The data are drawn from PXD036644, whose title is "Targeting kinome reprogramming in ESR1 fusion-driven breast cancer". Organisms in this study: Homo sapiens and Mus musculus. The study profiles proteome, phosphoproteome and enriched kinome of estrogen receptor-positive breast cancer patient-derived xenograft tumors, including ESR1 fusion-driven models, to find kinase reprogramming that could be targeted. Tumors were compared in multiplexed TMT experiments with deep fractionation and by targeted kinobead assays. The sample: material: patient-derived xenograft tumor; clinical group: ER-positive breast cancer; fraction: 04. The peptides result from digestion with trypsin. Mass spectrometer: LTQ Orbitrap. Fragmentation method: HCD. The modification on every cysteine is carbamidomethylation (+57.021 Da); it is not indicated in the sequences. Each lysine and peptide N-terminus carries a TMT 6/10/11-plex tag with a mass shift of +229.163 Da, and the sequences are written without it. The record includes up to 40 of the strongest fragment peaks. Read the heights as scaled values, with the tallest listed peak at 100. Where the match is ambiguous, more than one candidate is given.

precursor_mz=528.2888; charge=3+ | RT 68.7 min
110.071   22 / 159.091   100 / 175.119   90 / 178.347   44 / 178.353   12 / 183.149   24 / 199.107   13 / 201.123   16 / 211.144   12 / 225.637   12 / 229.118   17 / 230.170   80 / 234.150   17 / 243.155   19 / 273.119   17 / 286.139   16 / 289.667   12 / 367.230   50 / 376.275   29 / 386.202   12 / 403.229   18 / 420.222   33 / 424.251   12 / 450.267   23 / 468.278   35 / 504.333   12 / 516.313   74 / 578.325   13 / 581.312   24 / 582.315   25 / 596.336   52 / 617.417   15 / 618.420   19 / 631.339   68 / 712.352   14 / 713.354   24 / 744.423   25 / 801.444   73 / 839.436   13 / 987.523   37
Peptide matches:
#1 HTQWGLDLLDR | very high, 99%
Modifications: only the fixed ones | Theoretical neutral mass: 1581.8466 Da | Bonds covered: 9 of 10 | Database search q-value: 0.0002 | Residues the ladder does not order: L9-D10
Identified fragments: 110.071 imm(H), 159.091 imm(W), 175.119 y1, 201.123 internal LD-CO, 225.637 b2-H2O^2, 229.118 internal LD, 230.170 tag ion, 273.119 y2-NH3, 286.139 internal GLD, 289.667 b3-H2O^2, 367.230 b1, 386.202 y3-NH3, 403.229 y3, 420.222 b5^2, 450.267 b2-H2O, 468.278 b2, 516.313 y4, 578.325 b3-H2O, 596.336 b3, 631.339 y5, 744.423 y6, 801.444 y7, 839.436 b5, 987.523 y8